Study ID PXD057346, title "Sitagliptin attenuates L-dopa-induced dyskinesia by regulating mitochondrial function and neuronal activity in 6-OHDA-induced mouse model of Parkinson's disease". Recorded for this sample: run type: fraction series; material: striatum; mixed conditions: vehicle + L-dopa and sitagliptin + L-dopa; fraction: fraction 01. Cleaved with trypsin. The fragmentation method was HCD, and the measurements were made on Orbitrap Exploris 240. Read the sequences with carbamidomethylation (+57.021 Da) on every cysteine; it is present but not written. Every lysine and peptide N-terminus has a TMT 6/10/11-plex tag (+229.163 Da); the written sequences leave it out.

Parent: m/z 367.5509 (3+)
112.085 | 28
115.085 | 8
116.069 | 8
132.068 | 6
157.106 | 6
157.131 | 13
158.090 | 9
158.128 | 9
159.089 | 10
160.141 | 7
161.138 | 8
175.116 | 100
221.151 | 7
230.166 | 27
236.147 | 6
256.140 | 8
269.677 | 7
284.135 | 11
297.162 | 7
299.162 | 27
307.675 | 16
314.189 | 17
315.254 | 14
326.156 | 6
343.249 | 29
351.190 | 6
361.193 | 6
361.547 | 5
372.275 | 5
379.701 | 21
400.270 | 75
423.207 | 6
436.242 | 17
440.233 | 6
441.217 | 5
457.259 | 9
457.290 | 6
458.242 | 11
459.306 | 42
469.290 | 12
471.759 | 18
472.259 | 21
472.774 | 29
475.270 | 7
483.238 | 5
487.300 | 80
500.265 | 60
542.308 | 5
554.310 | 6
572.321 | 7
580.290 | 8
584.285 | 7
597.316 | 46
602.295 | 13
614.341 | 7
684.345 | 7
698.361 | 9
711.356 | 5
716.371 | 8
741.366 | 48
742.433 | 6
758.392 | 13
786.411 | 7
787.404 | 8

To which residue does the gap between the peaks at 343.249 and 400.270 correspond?
It works out to 57.021, which fits glycine (G) (residue mass 57.021).

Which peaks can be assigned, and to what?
{"y1+": 175.116, "y4+": 614.341, "y4++": 307.675, "y5++": 351.190, "y6+": 758.392, "y6++": 379.701, "b1+": 343.249, "b2+": 400.270, "b3+": 487.300, "y1-H2O+": 157.106, "y1-NH3+": 158.090, "y2-NH3+": 314.189, "y3-NH3+": 500.265, "y4-NH3+": 597.316, "y4-NH3++": 299.162, "y5-NH3+": 684.345, "y6-NH3+": 741.366, "b3-H2O+": 469.290, "a1+": 315.254, "a2+": 372.275, "a3+": 459.306, "p-H2O+++": 361.547, "internal PW-CO": 256.140, "internal PW": 284.135, "internal PWR": 440.233, "immonium R-NH3": 112.085, "immonium W": 159.089, "tag ion": 230.166}

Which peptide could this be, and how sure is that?
LGSPWRR
Probability: 95%
Lower-ranked matches: none

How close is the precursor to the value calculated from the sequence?
The calculated m/z equals 367.5557; accordingly, the error equals -13.1 ppm.